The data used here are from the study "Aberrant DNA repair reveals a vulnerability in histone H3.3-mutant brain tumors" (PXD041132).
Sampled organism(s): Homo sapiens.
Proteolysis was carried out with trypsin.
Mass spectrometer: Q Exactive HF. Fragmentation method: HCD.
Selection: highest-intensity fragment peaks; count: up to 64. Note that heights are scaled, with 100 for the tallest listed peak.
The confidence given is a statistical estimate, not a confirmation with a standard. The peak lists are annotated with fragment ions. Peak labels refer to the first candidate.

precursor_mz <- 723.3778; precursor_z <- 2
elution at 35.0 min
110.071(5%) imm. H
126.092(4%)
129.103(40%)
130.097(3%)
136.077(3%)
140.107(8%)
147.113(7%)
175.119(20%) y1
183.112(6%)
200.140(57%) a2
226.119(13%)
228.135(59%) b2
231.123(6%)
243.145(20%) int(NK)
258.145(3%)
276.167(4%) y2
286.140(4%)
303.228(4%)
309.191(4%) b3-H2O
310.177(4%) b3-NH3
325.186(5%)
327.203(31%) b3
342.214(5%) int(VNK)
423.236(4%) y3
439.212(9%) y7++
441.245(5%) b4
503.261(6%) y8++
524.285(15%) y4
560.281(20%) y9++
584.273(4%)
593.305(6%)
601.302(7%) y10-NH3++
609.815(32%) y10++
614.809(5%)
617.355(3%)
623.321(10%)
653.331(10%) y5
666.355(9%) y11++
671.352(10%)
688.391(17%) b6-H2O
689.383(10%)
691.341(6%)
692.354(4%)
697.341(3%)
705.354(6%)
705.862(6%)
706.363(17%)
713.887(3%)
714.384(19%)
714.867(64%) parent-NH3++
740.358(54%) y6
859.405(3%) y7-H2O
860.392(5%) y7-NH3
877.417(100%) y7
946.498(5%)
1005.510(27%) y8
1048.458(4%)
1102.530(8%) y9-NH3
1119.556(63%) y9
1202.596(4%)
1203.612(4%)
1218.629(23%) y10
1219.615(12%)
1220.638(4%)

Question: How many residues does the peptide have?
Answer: 12 residues long.

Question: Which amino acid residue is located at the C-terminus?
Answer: Arginine, R.

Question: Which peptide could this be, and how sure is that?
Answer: NLVNKHSETFTR, firm, 99%

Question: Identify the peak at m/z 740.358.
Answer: The peak at m/z 740.358 comes from y6, that is, the last 6 residues (SETFTR), charge 1+.